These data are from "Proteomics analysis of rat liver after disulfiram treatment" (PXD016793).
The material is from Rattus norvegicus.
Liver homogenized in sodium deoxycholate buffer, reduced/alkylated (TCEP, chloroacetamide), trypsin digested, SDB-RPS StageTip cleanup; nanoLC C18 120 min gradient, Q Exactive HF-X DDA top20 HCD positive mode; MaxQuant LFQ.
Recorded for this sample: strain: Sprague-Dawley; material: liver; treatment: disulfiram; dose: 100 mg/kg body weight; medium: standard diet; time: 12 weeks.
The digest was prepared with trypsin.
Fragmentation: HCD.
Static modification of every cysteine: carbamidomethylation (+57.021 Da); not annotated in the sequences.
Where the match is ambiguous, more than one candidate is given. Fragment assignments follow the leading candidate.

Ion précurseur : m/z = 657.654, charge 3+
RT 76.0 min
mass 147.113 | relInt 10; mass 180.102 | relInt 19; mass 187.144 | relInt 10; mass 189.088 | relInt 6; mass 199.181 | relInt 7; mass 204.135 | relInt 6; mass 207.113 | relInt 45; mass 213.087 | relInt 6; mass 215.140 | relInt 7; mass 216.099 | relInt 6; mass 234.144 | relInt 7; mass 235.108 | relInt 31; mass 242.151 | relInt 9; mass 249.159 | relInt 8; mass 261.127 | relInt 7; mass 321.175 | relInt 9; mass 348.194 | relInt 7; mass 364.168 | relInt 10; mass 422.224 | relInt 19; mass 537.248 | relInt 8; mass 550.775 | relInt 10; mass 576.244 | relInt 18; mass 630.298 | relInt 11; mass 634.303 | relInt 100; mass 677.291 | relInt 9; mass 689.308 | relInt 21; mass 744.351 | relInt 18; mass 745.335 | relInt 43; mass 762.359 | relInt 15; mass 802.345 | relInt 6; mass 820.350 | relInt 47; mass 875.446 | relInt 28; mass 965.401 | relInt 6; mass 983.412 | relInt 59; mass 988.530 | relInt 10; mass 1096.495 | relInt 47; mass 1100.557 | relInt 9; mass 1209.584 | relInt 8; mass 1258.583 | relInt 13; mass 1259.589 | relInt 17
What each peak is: 147.113 is y1; 189.088 is int. TS; 213.087 is int. PD; 234.144 is y2; 242.151 is int. IQ; 321.175 is y3; 422.224 is y4; 537.248 is y5; 634.303 is y6; 689.308 is b7; 744.351 is y7-H2O; 745.335 is y7-NH3; 762.359 is y7; 802.345 is b8-H2O; 820.350 is b8; 875.446 is y8; 965.401 is b9-H2O; 983.412 is b9; 988.530 is y9; 1096.495 is b10; 1209.584 is b11
Proposed peptides: {"KGGETSEMYLIQPDTSSK": "99%"}
Mods: none; Formula: C83H135N21O32S; Cleavages seen: 11 of 17; Protein's organism: Rattus norvegicus